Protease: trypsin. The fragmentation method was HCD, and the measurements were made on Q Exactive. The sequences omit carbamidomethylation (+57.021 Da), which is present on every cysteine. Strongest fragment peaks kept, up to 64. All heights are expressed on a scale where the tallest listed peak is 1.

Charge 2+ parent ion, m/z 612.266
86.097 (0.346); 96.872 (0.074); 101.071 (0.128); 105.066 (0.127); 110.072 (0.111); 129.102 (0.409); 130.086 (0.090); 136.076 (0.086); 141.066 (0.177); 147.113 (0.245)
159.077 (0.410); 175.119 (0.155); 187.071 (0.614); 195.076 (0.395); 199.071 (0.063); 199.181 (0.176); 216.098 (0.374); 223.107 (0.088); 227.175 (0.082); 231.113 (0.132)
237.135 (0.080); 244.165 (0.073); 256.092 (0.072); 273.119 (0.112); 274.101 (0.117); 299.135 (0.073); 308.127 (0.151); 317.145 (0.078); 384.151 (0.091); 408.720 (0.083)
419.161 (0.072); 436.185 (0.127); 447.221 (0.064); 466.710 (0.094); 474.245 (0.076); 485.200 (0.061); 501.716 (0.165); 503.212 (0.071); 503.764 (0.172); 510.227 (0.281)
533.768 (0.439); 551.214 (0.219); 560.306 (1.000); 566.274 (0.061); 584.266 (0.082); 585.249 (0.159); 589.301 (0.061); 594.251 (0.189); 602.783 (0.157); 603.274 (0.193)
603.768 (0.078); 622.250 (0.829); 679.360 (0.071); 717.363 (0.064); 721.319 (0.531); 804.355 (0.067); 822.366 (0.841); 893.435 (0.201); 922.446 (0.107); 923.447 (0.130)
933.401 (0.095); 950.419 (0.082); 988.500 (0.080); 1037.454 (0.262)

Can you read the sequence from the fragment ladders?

The precursor ion (m/z 612.266, charge 2+) has a neutral mass of 1222.517 Da.

Take water plus a proton (19.018) as the start and read the y series from the C-terminus:
y1 147.113: +128.095 = K
y3 436.185: +289.072 = a gap, perhaps C(+57.02) + E
y4 551.214: +115.029 = D
y5 622.250: +71.036 = A
y6 721.319: +99.069 = V
y7 822.366: +101.047 = T
y8 950.419: +128.053 = Q
y9 1037.454: +87.035 = S
Mass difference, last y ion to MH+: 186.07 = a gap, perhaps W, or A + D, or E + G

b fragments, read from the N-terminus, starting with one proton (1.007):
b? 187.071: +186.064 = a gap, perhaps W, or A + D, or E + G
b? 274.101: +87.030 = S
b? 503.212: +229.111 = a gap, perhaps Q + T

That gives {186.064}SQTVAD{289.072}K; these steps do not settle the rest.

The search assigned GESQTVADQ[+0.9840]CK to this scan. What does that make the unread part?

186.064: GE, 186.064 by calculation
289.072: Q[+0.9840]C[+57.0215], 289.073 by calculation
Peptide mass: 1222.514 Da (calculated).

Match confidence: near certain, 99%
Marked peaks: immonium Q (101.071), y1-H2O (129.102), y1-NH3 (130.086), y1 (147.113), a2 (159.077), b2 (187.071), int. SQ (216.098), b3-H2O (256.092), b3 (274.101), int. SQT-H2O (299.135), int. SQT (317.145), b4-H2O (384.151), y3-NH3 (419.161), y3 (436.185), y8-H2O^2 (466.710), b5-H2O (485.200), b5 (503.212), y9-H2O^2 (510.227), y4 (551.214), b6-H2O (584.266), b6-NH3 (585.249), y5 (622.250), y6 (721.319), y7-H2O (804.355), y7 (822.366), y8-NH3 (933.401), y8 (950.419), y9 (1037.454)